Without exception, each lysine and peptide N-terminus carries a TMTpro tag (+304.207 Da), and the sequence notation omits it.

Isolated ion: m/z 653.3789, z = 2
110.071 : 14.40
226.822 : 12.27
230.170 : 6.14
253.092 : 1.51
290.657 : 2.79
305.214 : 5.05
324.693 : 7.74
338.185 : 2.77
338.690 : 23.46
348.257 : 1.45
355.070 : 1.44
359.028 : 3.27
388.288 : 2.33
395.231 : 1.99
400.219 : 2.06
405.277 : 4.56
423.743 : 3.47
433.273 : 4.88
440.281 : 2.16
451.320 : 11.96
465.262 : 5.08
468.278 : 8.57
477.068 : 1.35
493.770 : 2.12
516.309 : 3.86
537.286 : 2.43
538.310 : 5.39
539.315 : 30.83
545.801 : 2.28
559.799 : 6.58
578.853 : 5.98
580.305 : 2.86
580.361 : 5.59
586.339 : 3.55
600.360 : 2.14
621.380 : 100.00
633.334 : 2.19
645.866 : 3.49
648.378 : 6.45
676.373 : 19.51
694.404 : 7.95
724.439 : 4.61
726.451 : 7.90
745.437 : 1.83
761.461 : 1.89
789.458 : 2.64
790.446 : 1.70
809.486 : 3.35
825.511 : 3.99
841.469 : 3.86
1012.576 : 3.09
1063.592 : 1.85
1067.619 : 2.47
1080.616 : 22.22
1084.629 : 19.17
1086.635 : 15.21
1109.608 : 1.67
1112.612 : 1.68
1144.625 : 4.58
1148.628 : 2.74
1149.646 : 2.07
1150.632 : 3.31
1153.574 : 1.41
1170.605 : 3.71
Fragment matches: y4 at 516.309, y6 at 726.451, b1 at 433.273, b2 at 580.305, b4 at 790.446, y3-NH3 at 400.219, y7-CH4SO at 809.486, b5-CH4SO at 825.511, a1 at 405.277, prec-CH4SO^2 at 621.380, whole tag at 305.214
Candidate peptides:
#1 QM(+15.99)PLVLER (prob. 90%)
Modified residues: oxidation on M2 | Calculated monoisotopic mass: 1304.7447 Da | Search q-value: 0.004 | Organism: Bdellovibrio bacteriovorus | Measured neutral mass: 1304.743 Da | Stretches of unproven order: P3-L4, V5-R8
Another precursor seems to contribute: YAHIGTGNFNEK/3 at m/z 653.69, with y1 at 451.320, b2 at 539.315, y2 at 580.361, b3 at 676.373, y3 at 694.404, b4 at 789.458, y4 at 841.469, y8 at 1170.605

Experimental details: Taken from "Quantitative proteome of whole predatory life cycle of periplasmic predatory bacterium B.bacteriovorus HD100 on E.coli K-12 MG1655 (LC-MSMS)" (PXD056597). The material is from Bdellovibrio bacteriovorus HD100. Conditions of this sample: strain: HD100 and K-12 MG1655; material: cell pellet; genotype: wild type; medium: Ca/HEPES buffer. The digesting enzyme was trypsin. The spectra were recorded on Orbitrap Fusion Lumos.